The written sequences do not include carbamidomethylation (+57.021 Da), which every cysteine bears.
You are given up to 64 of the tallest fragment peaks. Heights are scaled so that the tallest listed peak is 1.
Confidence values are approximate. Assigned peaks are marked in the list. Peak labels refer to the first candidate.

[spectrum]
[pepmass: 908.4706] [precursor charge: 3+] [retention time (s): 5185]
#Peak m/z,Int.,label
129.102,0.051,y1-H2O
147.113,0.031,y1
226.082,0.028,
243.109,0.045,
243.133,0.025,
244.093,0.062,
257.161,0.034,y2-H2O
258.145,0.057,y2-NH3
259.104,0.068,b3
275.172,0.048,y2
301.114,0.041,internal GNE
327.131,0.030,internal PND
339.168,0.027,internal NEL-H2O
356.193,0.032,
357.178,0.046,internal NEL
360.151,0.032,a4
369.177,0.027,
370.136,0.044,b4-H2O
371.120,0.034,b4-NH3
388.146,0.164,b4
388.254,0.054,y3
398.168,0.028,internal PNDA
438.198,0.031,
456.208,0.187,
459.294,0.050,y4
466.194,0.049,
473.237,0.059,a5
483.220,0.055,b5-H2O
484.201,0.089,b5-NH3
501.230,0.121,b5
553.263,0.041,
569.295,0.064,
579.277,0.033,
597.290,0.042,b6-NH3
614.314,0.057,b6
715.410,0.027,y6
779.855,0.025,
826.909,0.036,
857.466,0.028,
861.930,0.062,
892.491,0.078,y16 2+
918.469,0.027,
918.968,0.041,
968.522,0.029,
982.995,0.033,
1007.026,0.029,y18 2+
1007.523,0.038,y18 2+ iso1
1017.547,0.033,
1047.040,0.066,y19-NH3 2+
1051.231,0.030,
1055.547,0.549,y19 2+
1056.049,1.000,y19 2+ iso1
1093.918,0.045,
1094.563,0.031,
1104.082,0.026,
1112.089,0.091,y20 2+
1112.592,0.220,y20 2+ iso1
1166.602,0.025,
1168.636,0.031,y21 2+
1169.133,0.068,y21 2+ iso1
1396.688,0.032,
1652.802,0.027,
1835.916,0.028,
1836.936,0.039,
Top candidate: SGNELLPNDAAELQRVATEQQALQK (fairly confident)
Modified residues: none
Molecular formula: C114H191N35O42
Calculated mass: 2722.3886 Da
Share of listed intensity explained: 74%
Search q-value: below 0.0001
Protein: Histone-lysine N-methyltransferase 2C-like (LOC113500809, A0A7E5W9Z4)
Location: 2199-2223
Order taken from the database: S1-N3, N8-D9, A10-E19

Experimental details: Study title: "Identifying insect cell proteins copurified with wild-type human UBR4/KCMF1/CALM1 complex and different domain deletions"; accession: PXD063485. The sample analysed here came from Trichoplusia ni. Complexes overexpressed in High Five cells, purified by HisTrap and size-exclusion chromatography; in-solution urea denaturation, DTT/IAA, digestion with trypsin, LysC or AspN (semi-specific N-terminal search); Orbitrap Exploris 480. Conditions of this sample: strain: High Five cells; material: purified recombinant human UBR4/KCMF1/CALM1 complex with copurified insect proteins; extract: HisTrap affinity and size-exclusion purification. Digestion protease: trypsin. Spectra from Orbitrap Exploris 480, fragmentation method HCD.